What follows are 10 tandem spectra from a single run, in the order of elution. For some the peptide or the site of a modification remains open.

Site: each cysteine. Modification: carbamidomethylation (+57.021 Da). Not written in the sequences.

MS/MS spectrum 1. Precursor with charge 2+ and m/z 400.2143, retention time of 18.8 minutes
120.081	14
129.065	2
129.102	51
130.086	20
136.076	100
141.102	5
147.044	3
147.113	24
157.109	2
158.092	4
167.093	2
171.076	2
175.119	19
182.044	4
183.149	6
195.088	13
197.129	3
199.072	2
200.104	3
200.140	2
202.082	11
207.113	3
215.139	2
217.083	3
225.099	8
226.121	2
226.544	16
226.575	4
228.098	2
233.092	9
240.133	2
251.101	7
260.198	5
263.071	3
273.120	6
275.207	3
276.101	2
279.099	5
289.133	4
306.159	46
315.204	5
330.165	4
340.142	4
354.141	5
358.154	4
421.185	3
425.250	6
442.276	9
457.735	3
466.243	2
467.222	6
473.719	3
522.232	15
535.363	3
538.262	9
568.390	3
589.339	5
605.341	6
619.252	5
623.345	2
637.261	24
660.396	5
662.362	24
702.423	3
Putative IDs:
1) HGYPGLR - 90%
Mods: none | From protein: Hydroxylamine reductase (hcp, H9UDV4)
Ions assigned: [(175.119, "y1"), (442.276, "y4"), (605.341, "y5"), (662.362, "y6"), (195.088, "b2"), (358.154, "b3"), (157.109, "y1-H2O"), (158.092, "y1-NH3"), (425.250, "y4-NH3"), (340.142, "b3-H2O"), (167.093, "a2"), (136.076, "imm Y")]

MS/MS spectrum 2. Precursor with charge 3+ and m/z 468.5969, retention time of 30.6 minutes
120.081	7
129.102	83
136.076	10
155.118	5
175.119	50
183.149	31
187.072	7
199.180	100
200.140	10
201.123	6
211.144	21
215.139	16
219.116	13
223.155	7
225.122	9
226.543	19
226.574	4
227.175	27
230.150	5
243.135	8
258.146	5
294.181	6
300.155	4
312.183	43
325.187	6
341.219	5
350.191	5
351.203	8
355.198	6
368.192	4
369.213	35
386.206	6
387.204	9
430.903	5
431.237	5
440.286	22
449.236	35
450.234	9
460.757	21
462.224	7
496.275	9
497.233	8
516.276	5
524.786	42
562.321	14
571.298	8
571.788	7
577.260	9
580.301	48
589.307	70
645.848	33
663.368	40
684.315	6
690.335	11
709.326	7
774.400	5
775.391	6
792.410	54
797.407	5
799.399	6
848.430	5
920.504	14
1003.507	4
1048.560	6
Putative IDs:
1) LLEGAKETIHHR - 99%
Mods: none | From protein: Serine-pyruvate aminotransferase/archaeal aspartate aminotransferase (Ferpe_0342, H9UAE0)
Ions assigned: [(175.119, "y1"), (449.236, "y3"), (225.122, "y3++"), (562.321, "y4"), (663.368, "y5"), (792.410, "y6"), (920.504, "y7"), (460.757, "y7++"), (496.275, "y8++"), (1048.560, "y9"), (524.786, "y9++"), (350.191, "y9+++"), (589.307, "y10++"), (645.848, "y11++"), (430.903, "y11+++"), (227.175, "b2"), (774.400, "y6-H2O"), (775.391, "y6-NH3"), (516.276, "y9-NH3++"), (580.301, "y10-H2O++"), (199.180, "a2"), (187.072, "EG internal"), (200.140, "AK internal"), (215.139, "TI internal"), (230.150, "KE-CO internal"), (243.135, "LE internal"), (258.146, "KE internal"), (300.155, "LEG internal"), (386.206, "EGAK internal"), (431.237, "y11+++ isotope")]

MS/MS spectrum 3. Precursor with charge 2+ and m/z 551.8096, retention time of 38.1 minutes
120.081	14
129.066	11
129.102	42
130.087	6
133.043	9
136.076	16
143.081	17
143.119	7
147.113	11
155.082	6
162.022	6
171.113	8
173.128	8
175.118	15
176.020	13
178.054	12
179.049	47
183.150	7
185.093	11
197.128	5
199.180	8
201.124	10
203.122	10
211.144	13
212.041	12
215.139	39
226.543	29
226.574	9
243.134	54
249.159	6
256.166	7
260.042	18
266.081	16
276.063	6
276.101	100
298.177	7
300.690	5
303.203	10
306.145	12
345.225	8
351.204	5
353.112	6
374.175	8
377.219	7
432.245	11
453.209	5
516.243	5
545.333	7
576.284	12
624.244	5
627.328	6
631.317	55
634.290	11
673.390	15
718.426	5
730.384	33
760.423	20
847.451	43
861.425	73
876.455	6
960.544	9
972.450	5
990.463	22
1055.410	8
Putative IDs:
1) AALSSGALGVEK - 90%
Mods: none | From protein: Formate hydrogenlyase subunit 3/multisubunit Na+/H+ antiporter, MnhD subunit (Ferpe_2016, H9UEX0)
Ions assigned: [(147.113, "y1"), (432.245, "y4"), (545.333, "y5"), (673.390, "y7"), (760.423, "y8"), (847.451, "y9"), (960.544, "y10"), (143.081, "b2"), (256.166, "b3"), (129.102, "y1-H2O"), (130.087, "y1-NH3")]

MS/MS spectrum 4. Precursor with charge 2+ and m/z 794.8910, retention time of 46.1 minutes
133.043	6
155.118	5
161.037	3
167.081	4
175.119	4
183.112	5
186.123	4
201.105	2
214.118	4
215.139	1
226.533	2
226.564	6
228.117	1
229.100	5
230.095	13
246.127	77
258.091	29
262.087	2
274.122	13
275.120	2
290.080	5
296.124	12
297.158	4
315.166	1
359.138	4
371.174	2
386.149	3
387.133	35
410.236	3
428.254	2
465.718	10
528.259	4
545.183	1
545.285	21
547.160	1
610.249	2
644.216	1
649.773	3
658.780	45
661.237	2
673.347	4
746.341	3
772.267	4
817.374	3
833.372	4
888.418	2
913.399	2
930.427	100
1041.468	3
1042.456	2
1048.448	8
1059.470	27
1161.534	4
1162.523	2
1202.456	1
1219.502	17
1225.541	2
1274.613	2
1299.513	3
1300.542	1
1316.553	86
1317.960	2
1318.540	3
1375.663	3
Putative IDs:
1) NVTLICAAGNESRPS - 90%
Mods: only the fixed ones | From protein: Subtilisin-like serine protease (Ferpe_1165, H9UCM0)
Ions assigned: [(746.341, "y7"), (817.374, "y8"), (888.418, "y9"), (1048.448, "y10"), (1161.534, "y11"), (1274.613, "y12"), (1375.663, "y13"), (214.118, "b2"), (315.166, "b3"), (428.254, "b4"), (297.158, "b3-H2O"), (410.236, "b4-H2O"), (186.123, "a2"), (133.043, "imm C(cam)")]

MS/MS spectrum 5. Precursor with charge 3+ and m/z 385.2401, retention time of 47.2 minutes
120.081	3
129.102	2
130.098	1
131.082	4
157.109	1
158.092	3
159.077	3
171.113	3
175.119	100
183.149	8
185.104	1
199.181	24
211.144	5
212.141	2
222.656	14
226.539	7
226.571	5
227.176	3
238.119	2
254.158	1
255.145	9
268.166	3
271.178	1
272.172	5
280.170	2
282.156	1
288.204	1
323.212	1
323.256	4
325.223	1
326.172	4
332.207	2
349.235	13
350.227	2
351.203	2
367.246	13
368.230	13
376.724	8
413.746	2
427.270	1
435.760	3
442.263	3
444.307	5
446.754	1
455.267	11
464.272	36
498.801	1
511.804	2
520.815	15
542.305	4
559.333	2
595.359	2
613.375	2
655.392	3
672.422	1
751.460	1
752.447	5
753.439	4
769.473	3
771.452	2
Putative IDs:
1) IIGTPIDLRR - 99%
Mods: none | From protein: GTPase (Ferpe_0985, H9UC52)
Ions assigned: [(175.119, "y1"), (444.307, "y3"), (222.656, "y3++"), (559.333, "y4"), (280.170, "y4++"), (672.422, "y5"), (769.473, "y6"), (435.760, "y7++"), (464.272, "y8++"), (520.815, "y9++"), (227.176, "b2"), (157.109, "y1-H2O"), (158.092, "y1-NH3"), (542.305, "y4-NH3"), (655.392, "y5-NH3"), (751.460, "y6-H2O"), (752.447, "y6-NH3"), (376.724, "y6-NH3++"), (455.267, "y8-H2O++"), (511.804, "y9-H2O++"), (199.181, "a2"), (131.082, "GT-CO internal"), (159.077, "GT internal"), (171.113, "IG internal"), (183.149, "PI-CO internal"), (211.144, "PI internal"), (326.172, "PID internal"), (595.359, "PIDLR internal")]

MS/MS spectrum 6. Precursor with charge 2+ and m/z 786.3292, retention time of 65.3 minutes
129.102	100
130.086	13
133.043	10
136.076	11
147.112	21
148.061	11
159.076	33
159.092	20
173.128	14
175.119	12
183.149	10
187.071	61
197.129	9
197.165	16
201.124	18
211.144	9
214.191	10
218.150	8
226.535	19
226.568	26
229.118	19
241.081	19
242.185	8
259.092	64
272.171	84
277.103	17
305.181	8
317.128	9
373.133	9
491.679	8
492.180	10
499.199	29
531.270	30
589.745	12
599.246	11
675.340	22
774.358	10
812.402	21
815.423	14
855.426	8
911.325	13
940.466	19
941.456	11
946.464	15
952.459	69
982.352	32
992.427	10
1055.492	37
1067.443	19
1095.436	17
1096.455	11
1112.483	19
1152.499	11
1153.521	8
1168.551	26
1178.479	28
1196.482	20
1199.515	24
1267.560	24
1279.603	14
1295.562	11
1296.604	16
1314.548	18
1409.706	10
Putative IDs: no confident match

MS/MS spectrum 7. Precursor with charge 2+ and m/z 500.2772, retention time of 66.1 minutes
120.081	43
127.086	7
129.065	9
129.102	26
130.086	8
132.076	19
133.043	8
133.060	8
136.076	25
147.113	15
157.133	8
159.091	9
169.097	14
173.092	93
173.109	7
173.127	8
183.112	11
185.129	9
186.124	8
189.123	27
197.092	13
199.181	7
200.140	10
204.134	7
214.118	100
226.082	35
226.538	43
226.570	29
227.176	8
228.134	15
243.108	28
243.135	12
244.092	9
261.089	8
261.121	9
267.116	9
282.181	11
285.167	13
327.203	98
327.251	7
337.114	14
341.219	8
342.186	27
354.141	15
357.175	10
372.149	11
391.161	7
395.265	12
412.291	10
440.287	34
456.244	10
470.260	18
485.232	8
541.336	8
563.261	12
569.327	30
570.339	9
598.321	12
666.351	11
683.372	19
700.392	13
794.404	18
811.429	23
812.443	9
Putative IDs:
1) VNLLENQVA - 99%
Mods: none | From protein: S-layer protein (Ferpe_1923, H9UEM9)
Ions assigned: [(189.123, "y2"), (214.118, "b2"), (327.203, "b3"), (440.287, "b4"), (569.327, "b5"), (683.372, "b6"), (811.429, "b7"), (197.092, "b2-NH3"), (666.351, "b6-NH3"), (794.404, "b7-NH3"), (186.124, "a2"), (412.291, "a4"), (541.336, "a5"), (341.219, "NLL internal"), (354.141, "ENQ-H2O internal"), (357.175, "LEN internal"), (372.149, "ENQ internal"), (470.260, "NLLE internal"), (485.232, "LENQ internal")]

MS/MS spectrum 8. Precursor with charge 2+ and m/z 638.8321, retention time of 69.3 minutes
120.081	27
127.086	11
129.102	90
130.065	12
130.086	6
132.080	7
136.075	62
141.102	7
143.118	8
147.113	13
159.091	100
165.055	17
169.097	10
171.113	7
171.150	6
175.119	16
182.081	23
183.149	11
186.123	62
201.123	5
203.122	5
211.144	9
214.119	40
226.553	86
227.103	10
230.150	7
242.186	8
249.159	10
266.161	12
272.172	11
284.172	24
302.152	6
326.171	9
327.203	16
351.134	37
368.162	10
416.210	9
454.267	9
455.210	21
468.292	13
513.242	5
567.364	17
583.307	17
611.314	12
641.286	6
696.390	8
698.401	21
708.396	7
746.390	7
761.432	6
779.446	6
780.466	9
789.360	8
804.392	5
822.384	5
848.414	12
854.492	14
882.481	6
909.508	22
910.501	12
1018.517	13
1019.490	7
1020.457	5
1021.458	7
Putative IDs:
1) NVIKPEVEWY - 70%
Ions assigned: [(182.081, "y1"), (368.162, "y2"), (214.119, "b2"), (327.203, "b3"), (780.466, "b7"), (909.508, "b8"), (186.123, "a2"), (326.171, "PEV internal"), (454.267, "KPEV internal"), (136.075, "imm Y"), (159.091, "imm W")]

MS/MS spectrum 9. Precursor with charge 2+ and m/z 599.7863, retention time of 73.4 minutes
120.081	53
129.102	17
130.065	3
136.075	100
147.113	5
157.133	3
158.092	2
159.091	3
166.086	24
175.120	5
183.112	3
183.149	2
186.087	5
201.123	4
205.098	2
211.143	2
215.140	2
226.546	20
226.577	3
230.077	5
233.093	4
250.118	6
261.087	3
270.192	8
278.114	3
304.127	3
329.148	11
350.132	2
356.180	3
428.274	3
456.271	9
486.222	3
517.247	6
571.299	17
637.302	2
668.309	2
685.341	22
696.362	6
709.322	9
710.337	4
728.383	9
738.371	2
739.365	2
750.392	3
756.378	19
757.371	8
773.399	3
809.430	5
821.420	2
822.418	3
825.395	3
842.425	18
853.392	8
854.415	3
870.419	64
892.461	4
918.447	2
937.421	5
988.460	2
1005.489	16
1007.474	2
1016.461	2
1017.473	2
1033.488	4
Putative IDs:
1) RLWDNANYF - 99%
Mods: none | From protein: 8-amino-7-ketopelargonate synthase (Ferpe_1636, H9UDV1)
Ions assigned: [(166.086, "y1"), (329.148, "y2"), (270.192, "b2"), (456.271, "b3"), (571.299, "b4"), (685.341, "b5"), (756.378, "b6"), (870.419, "b7"), (1033.488, "b8"), (517.247, "b8++"), (668.309, "b5-NH3"), (738.371, "b6-H2O"), (853.392, "b7-NH3"), (1016.461, "b8-NH3"), (428.274, "a3"), (728.383, "a6"), (842.425, "a7"), (1005.489, "a8"), (158.092, "NA-CO internal"), (186.087, "NA internal"), (230.077, "DN internal"), (250.118, "NY-CO internal"), (278.114, "NY internal"), (120.081, "imm F"), (136.075, "imm Y"), (159.091, "imm W"), (1017.473, "b8-NH3 isotope")]

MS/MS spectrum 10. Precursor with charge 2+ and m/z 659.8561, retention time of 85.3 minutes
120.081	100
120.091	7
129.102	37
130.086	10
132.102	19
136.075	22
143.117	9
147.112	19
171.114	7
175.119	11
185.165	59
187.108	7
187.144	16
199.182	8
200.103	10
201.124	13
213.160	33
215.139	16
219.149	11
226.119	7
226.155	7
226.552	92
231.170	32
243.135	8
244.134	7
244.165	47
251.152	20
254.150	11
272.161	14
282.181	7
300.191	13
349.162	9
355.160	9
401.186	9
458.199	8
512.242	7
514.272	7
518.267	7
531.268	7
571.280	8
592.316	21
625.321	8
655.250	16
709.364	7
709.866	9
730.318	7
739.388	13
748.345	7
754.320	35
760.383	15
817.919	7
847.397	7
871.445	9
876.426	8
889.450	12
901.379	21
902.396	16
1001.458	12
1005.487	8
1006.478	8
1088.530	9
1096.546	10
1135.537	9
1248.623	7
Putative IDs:
1) IVSMSLGGSGAQVL - 85%
Mods: none | From protein: Subtilisin-like serine protease (Ferpe_1165, H9UCM0)
Ions assigned: [(132.102, "y1"), (231.170, "y2"), (213.160, "b2"), (300.191, "b3"), (518.267, "b5"), (889.450, "b10"), (1088.530, "b12"), (282.181, "b3-H2O"), (871.445, "b10-H2O"), (185.165, "a2")]

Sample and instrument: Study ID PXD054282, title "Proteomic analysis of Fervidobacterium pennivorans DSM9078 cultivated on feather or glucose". Biological source: Fervidobacterium pennivorans DSM 9078. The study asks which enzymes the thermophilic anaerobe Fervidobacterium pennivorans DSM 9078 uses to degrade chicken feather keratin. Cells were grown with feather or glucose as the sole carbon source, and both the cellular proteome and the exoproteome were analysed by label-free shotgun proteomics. Proteins were extracted by bead-beating, briefly run into SDS-PAGE as a single band, alkylated and digested with trypsin. Peptides were analysed on an Orbitrap Exploris 480 in data-dependent mode and quantified by spectral counting. Recorded for this sample: strain: DSM 9078; genome: CP003260. Cleaved with trypsin. What were the spectra measured on? Orbitrap Exploris 480.